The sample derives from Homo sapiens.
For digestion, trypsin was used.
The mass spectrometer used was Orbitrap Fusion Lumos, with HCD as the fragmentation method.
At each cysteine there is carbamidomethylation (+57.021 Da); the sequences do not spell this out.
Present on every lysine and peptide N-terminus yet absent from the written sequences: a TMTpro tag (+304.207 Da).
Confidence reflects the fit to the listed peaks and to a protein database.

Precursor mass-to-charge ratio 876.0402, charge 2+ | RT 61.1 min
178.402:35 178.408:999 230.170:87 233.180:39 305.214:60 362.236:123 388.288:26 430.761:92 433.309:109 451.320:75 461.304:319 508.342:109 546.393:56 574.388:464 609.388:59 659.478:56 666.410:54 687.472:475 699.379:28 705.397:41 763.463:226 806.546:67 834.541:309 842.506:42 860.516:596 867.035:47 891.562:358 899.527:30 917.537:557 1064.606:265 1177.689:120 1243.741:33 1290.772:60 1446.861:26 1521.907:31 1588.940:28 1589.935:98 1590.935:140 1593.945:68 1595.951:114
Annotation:
* 860.516 = y6
* 917.537 = y7
* 687.472 = b4
* 574.388 = b3
* 891.562 = b6
* 461.304 = b2
* 834.541 = b5
* 1064.606 = y8
* 763.463 = y5
* 362.236 = b1
* 1177.689 = y9
* 508.342 = y2
* 433.309 = a2
* 430.761 = y6²⁺
* 451.320 = y1
* 806.546 = a5
* 1290.772 = y10
* 305.214 = cleaved tag
* 609.388 = y3
* 659.478 = a4
* 546.393 = a3
* 666.410 = y4
* 867.035 = precursor-H2O²⁺
* 842.506 = y6-H2O
* 1243.741 = b10
* 899.527 = y7-H2O
Candidate peptides:
* GVLLFGPPGTGK 99%
PTMs: only the fixed ones; Chemical formula: C70[13C]14H137N15[15N]4O20; Mass error: +1.1 ppm; Backbone bonds with an ion: 11 of 11; Protein: 26S proteasome regulatory subunit 7 (PSMC2, P35998); Neutral mass: 1750.066 Da; Residues whose order the peaks leave open: none